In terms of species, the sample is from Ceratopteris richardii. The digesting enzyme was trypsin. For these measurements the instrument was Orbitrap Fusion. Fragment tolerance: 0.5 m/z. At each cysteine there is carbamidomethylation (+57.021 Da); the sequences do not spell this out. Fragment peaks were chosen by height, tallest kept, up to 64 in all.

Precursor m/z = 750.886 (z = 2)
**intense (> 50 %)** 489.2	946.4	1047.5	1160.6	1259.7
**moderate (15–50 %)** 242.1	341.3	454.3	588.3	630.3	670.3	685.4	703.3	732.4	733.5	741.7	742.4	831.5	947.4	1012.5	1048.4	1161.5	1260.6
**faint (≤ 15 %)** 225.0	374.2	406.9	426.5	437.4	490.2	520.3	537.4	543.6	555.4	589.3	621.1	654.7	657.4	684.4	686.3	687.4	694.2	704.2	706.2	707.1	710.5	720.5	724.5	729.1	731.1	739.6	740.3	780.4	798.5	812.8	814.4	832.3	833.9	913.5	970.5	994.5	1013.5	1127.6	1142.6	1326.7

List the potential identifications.
LQVLTDQDVDAQR, 0.99

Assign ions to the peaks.
1047.5 y9 | 1160.6 y10 | 1259.7 y11 | 489.2 y4 | 946.4 y8 | 741.7 precursor-H2O 2+ | 1048.4 y9 iso1 | 1260.6 y11 iso1 | 630.3 y11 2+ | 341.3 b3 | 1012.5 b9 | 1161.5 y10 iso1 | 703.3 y6 | 831.5 y7 | 670.3 b6 | 242.1 b2 | 685.4 y6-H2O or y12-H2O 2+ | 588.3 y5 | 454.3 b4 | 947.4 y8 iso1 | 1127.6 b10 | 1326.7 b12 | 555.4 b5 | 374.2 y3 | 225.0 b2-NH3 | 832.3 y7 iso1 | 537.4 b5-H2O | 1013.5 b9 iso1 | 913.5 b8 | 798.5 b7 | 490.2 y4 iso1 | 994.5 b9-H2O | 814.4 y7-NH3 | 1142.6 y10-H2O | 437.4 b4-NH3 | 589.3 y5 iso1 | 780.4 b7-H2O | 694.2 y12 2+ | 704.2 y6 iso1

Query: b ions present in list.
b2, b3, b4, b5, b6, b7, b8, b9, b10 and b12.

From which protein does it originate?
Ubiquitin-like domain-containing protein (KP509_15G019100, A0A8T2T659), residues 59 to 71.